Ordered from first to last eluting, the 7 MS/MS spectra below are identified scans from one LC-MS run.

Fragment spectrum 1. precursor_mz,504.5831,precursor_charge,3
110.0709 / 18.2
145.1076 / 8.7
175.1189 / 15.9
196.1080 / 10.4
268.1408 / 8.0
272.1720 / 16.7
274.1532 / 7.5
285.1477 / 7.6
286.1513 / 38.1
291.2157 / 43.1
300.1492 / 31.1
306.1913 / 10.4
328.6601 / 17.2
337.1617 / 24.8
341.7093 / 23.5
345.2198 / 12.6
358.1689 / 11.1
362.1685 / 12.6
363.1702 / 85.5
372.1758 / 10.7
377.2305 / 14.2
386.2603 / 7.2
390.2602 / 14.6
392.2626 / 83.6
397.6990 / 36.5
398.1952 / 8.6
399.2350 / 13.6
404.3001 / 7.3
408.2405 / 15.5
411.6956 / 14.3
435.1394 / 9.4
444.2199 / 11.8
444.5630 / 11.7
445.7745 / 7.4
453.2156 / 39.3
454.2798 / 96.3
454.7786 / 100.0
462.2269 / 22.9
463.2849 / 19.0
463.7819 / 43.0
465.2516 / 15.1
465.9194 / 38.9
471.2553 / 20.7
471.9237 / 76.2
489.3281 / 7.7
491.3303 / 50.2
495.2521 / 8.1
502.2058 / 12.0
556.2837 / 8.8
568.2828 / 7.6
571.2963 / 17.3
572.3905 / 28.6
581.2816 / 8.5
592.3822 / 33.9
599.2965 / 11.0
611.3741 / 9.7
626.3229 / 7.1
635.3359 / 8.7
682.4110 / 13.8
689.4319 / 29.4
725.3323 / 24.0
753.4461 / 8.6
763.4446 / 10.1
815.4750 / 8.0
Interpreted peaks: y1 (291.22), y2 (392.26), y3 (491.33), y4 (592.38), y5 (689.43), y5^2 (345.22), b1 (274.15), b3 (462.23), b4 (599.30), b4^2 (300.15), b5^2 (328.66), y7-H3PO4 (815.48), y7-H3PO4^2 (408.24), b3-H2O (444.22), b4-H2O (581.28), b6-H3PO4 (725.33), b6-H3PO4^2 (363.17), b7-H3PO4^2 (411.70), b8-H2O^2 (502.21), a4 (571.30), precursor-H3PO4^3 (471.92), H immonium (110.07), tag ion (145.11)
Proposed sequence: [iTRAQ4plex]-ETSHGS[Phospho]PTVTK[iTRAQ4plex] - 99%
Modified residues: an iTRAQ 4-plex tag on the N-terminus, phosphorylation on S6 and an iTRAQ 4-plex tag on K11 | Measured neutral mass: 1510.727 Da | Order taken from the database: T2-S3

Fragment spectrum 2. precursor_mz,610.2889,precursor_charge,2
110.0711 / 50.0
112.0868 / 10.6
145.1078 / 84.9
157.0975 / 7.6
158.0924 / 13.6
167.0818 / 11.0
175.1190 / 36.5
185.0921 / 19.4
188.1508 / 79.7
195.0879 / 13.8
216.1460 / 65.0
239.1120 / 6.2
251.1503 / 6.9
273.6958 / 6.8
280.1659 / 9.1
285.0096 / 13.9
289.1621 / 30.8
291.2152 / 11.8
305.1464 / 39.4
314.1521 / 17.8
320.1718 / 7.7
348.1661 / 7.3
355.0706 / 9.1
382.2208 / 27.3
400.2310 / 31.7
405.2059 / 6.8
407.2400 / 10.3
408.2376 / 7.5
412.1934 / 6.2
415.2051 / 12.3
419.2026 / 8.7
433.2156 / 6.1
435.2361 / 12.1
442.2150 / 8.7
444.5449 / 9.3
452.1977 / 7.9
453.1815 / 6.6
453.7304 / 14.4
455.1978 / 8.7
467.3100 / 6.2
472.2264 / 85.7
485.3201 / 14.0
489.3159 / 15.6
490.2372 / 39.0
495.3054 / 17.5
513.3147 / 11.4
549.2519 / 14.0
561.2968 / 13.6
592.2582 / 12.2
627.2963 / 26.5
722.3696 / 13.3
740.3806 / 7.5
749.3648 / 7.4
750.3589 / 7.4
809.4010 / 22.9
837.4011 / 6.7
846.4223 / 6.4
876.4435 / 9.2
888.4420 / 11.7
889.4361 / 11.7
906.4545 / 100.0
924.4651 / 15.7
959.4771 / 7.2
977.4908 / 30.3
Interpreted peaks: y1 (175.12), y3 (289.16), y5 (433.22), y6 (490.24), y7 (627.30), y7^2 (314.15), y8 (740.38), b1 (216.15), y1-NH3 (158.09), y5-H2O (415.21), y6-H2O (472.23), y7-H2O^2 (305.15), y8-H2O (722.37), y9-H3PO4 (809.40), y9-H3PO4^2 (405.21), y10-H3PO4 (906.45), y10-H3PO4^2 (453.73), b3-H3PO4 (382.22), b4-H3PO4 (495.31), a1 (188.15), precursor-H3PO4^2 (561.30), int. HG (195.09), int. IH (251.15), H immonium (110.07), R-NH3 immonium (112.09), tag ion (145.11)
Proposed sequence: [iTRAQ4plex]-APS[Phospho]IHGGSGGR - 85% or [iTRAQ4plex]-APSIHGGS[Phospho]GGR - 10%
Modified residues: an iTRAQ 4-plex tag on the N-terminus and phosphorylation on S3 | Measured neutral mass: 1218.563 Da | Order taken from the database: P2-S3, G7-S8

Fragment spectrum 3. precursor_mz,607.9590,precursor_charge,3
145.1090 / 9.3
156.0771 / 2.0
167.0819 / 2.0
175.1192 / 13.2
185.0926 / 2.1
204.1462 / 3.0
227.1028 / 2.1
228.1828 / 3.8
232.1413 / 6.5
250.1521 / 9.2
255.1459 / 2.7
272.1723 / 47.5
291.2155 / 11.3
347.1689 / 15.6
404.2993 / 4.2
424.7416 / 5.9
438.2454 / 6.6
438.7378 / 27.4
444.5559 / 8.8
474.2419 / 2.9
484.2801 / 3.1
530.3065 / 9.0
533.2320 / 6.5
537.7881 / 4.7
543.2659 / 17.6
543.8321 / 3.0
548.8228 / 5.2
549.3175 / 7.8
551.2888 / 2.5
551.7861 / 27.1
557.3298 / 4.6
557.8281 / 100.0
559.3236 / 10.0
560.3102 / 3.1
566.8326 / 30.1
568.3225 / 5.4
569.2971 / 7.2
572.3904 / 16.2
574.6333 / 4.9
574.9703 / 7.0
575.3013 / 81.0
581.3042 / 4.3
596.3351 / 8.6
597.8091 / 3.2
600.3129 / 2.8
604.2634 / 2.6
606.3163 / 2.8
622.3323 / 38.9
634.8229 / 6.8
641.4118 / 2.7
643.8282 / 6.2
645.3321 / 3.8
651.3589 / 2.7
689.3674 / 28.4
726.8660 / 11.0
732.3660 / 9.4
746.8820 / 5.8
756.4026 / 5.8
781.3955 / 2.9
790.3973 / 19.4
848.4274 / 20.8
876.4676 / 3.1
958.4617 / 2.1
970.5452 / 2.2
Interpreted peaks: y1 (175.12), y2 (272.17), b1 (232.14), b2 (347.17), b4 (533.23), b6 (876.47), b6^2 (438.74), b8^2 (551.79), b9^2 (600.31), b10^2 (643.83), y2-NH3 (255.15), y4-H3PO4 (438.25), y6-H3PO4 (622.33), y8-H3PO4 (848.43), y10-H3PO4^2 (596.34), y12-H3PO4^2 (689.37), y13-H3PO4^2 (746.88), b10-H2O^2 (634.82), b12-H3PO4^2 (726.87), a1 (204.15), precursor-H3PO4^3 (575.30), int. PS-H2O (167.08), int. PS (185.09), int. PE (227.10), int. GEAK[iTRAQ4plex] (530.31), tag ion (145.11)
Proposed sequence: [iTRAQ4plex]-SDGEAK[iTRAQ4plex]PEPSPS[Phospho]PR - 90% or [iTRAQ4plex]-SDGEAK[iTRAQ4plex]PEPS[Phospho]PSPR - 10%
Modified residues: an iTRAQ 4-plex tag on the N-terminus, an iTRAQ 4-plex tag on K6 and phosphorylation on S12 | Measured neutral mass: 1820.855 Da | Order taken from the database: G3-E4, A5-K6, P7-E8, P11-S12

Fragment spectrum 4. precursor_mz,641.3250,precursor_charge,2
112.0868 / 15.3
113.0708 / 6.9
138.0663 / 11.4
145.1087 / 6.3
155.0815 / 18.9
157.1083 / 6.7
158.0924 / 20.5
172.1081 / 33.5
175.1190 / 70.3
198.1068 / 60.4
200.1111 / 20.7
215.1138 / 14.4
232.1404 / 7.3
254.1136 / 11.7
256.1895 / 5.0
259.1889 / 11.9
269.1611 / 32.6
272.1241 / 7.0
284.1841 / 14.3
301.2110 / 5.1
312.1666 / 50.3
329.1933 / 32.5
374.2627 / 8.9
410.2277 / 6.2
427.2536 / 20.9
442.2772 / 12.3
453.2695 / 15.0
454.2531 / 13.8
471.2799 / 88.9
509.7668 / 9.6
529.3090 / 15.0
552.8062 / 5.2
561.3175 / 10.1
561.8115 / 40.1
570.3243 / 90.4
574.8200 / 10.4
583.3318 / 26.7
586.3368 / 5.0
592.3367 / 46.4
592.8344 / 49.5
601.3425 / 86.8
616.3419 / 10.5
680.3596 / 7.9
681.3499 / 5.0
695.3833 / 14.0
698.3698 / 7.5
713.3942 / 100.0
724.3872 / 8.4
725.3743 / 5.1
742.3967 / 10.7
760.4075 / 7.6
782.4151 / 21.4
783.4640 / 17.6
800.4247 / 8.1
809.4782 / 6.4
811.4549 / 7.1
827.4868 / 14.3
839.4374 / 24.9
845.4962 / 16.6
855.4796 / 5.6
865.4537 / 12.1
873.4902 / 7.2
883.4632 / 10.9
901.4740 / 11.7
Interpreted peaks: y1 (175.12), y2 (232.14), y3 (329.19), y4 (442.28), y5 (529.31), y6 (616.34), y7 (713.39), b1 (301.21), y1-H2O (157.11), y1-NH3 (158.09), y2-NH3 (215.11), y3-NH3 (312.17), y7-H2O (695.38), y8-H3PO4 (782.42), y9-H3PO4 (883.46), b3-H3PO4 (471.28), b6-H3PO4 (742.40), b7-H3PO4 (855.48), a2 (374.26), precursor-H3PO4^2 (592.34), int. PSS-H2O (254.11), int. PSS (272.12), R-NH3 immonium (112.09), tag ion (145.11), precursor-H3PO4^2 iso1 (592.83)
Proposed sequence: [iTRAQ4plex]-RTS[Phospho]PSSLPGR - 90% or [iTRAQ4plex]-RT[Phospho]SPSSLPGR - 5%
Modified residues: an iTRAQ 4-plex tag on the N-terminus and phosphorylation on S3 | Measured neutral mass: 1280.635 Da | Order taken from the database: T2-S3

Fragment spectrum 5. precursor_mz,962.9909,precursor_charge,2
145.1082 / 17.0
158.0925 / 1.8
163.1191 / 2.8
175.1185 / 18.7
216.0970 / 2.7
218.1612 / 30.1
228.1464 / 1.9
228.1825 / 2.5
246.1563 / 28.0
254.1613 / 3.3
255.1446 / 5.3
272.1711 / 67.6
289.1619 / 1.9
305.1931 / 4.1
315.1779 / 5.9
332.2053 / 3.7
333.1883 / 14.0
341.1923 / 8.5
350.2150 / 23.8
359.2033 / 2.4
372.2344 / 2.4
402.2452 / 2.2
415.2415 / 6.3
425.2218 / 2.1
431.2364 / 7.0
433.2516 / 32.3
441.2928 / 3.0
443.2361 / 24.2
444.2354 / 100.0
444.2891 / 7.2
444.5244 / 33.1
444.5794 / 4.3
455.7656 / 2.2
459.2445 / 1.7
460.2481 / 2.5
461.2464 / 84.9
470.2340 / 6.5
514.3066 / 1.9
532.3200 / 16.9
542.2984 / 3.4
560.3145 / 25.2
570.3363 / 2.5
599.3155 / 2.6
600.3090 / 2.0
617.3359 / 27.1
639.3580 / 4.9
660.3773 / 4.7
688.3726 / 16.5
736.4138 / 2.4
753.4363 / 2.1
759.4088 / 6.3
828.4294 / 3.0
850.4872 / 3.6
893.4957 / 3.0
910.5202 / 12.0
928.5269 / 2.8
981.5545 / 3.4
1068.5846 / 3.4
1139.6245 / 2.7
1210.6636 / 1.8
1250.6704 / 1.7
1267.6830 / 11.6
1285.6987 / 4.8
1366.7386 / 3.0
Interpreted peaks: y1 (175.12), y2 (272.17), b1 (246.16), b2 (333.19), b3 (461.25), b4 (560.31), b5 (617.34), b6 (688.37), b7 (759.41), y1-NH3 (158.09), y2-H2O (254.16), y2-NH3 (255.14), y3-H3PO4 (341.19), y4-H3PO4 (470.23), y7-H3PO4 (910.52), y8-H3PO4 (981.55), y10-H3PO4 (1139.62), y11-H3PO4 (1210.66), y12-H3PO4 (1267.68), b2-H2O (315.18), b3-H2O (443.24), b4-H2O (542.30), b5-NH3 (600.31), b8-H2O (828.43), a1 (218.16), a2 (305.19), a3 (433.25), a4 (532.32), a6 (660.38), int. SQ (216.10), int. K[iTRAQ4plex]E (402.25), int. PAK[iTRAQ4plex] (441.29), int. PAK[iTRAQ4plex]E (570.34), tag ion (145.11)
Proposed sequence: [iTRAQ4plex]-TSQVGAASAPAK[iTRAQ4plex]ES[Phospho]PR - 98%
Modified residues: an iTRAQ 4-plex tag on the N-terminus, an iTRAQ 4-plex tag on K12 and phosphorylation on S14 | Measured neutral mass: 1923.967 Da | Order taken from the database: S8-S14

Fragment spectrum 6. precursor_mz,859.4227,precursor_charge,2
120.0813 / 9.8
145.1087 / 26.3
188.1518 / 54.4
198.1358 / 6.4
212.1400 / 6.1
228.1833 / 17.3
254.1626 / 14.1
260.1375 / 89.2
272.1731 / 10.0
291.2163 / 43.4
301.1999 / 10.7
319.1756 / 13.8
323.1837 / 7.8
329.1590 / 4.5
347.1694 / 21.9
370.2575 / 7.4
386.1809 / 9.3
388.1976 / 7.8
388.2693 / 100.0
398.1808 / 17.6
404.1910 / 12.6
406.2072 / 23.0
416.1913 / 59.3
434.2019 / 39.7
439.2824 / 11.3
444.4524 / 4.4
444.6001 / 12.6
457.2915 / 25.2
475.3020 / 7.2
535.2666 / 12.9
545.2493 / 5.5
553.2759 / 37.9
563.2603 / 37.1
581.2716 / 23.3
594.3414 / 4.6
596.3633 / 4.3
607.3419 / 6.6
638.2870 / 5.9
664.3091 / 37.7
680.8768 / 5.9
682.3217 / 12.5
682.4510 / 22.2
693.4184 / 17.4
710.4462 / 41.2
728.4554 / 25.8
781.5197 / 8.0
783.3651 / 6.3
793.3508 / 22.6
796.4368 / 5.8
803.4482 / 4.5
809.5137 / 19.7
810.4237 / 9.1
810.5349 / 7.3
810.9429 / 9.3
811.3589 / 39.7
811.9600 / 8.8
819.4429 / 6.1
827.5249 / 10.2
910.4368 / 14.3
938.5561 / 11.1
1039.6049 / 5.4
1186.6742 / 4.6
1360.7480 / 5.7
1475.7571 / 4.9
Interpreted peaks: y1 (291.22), y2 (388.27), b1 (260.14), b2 (347.17), b3 (434.20), b4 (581.27), b5 (682.32), b6 (811.36), b7 (910.44), y2-H2O (370.26), y3-H3PO4 (457.29), y5-H3PO4 (710.45), y6-H3PO4 (809.51), y7-H3PO4 (938.56), y8-H3PO4 (1039.60), y9-H3PO4 (1186.67), y11-H3PO4 (1360.75), y11-H3PO4^2 (680.88), b2-H2O (329.16), b3-H2O (416.19), b4-H2O (563.26), b5-H2O (664.31), b6-H2O (793.35), a2 (319.18), a3 (406.21), a4 (553.28), a6 (783.37), int. PR (254.16), F immonium (120.08), tag ion (145.11)
Proposed sequence: [iTRAQ4plex]-DSSFTEVPRS[Phospho]PK[iTRAQ4plex] - 99%
Modified residues: an iTRAQ 4-plex tag on the N-terminus, phosphorylation on S10 and an iTRAQ 4-plex tag on K12 | Measured neutral mass: 1716.831 Da | Order taken from the database: P8-S10

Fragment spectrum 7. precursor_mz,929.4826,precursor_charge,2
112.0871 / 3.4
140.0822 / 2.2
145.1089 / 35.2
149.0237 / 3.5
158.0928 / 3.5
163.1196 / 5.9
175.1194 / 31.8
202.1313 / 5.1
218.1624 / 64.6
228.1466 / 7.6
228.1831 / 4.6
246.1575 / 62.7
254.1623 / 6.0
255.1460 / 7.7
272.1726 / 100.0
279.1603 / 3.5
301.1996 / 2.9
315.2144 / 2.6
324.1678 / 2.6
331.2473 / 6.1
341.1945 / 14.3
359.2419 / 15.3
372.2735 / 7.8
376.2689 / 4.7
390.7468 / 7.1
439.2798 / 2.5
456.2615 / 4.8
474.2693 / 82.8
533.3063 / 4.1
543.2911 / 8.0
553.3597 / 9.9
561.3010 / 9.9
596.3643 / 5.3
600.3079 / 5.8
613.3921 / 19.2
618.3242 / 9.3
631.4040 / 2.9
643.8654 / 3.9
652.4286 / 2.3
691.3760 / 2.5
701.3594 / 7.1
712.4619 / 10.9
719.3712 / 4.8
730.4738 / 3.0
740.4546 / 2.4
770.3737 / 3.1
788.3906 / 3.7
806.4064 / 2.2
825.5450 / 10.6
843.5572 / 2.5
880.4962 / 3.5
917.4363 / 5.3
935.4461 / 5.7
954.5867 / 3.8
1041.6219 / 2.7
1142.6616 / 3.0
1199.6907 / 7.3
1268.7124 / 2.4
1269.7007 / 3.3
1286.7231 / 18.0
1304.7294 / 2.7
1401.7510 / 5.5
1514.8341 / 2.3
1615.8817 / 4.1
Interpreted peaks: y1 (175.12), y2 (272.17), b1 (246.16), b2 (359.24), b3 (474.27), b4 (561.30), b5 (618.32), b6 (719.37), b7 (806.41), b8 (935.45), y1-NH3 (158.09), y2-H2O (254.16), y2-NH3 (255.15), y3-H3PO4 (341.19), y4-H3PO4 (613.39), y5-H3PO4 (712.46), y6-H3PO4 (825.55), y7-H3PO4 (954.59), y8-H3PO4 (1041.62), y9-H3PO4 (1142.66), y10-H3PO4 (1199.69), y11-H3PO4 (1286.72), y11-H3PO4^2 (643.87), y13-H3PO4 (1514.83), b3-H2O (456.26), b4-H2O (543.29), b5-H2O (600.31), b6-H2O (701.36), b7-H2O (788.39), b8-H2O (917.44), a1 (218.16), a2 (331.25), a4 (533.31), a6 (691.38), precursor-H3PO4^2 (880.50), int. VK[iTRAQ4plex] (372.27), R-NH3 immonium (112.09), tag ion (145.11)
Proposed sequence: [iTRAQ4plex]-TLDSGTSEIVK[iTRAQ4plex]S[Phospho]PR - 99%
Modified residues: an iTRAQ 4-plex tag on the N-terminus, an iTRAQ 4-plex tag on K11 and phosphorylation on S12 | Measured neutral mass: 1856.951 Da | Order taken from the database: I9-S12

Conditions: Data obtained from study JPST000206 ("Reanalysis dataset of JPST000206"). In terms of species, the sample is from Homo sapiens. Quantitative phosphoproteomics comparing a metastatic clone of the colorectal cancer cell line HCT116 with its non-metastatic parent clone. Recorded for this sample: strain: HCT116; material: cells; extract: IMAC phosphopeptide enrichment; itraq mix: metastatic clone (116, 117) and non-metastatic parent clone (114, 115). Proteolysis was carried out with trypsin. Spectra from LTQ Orbitrap Velos.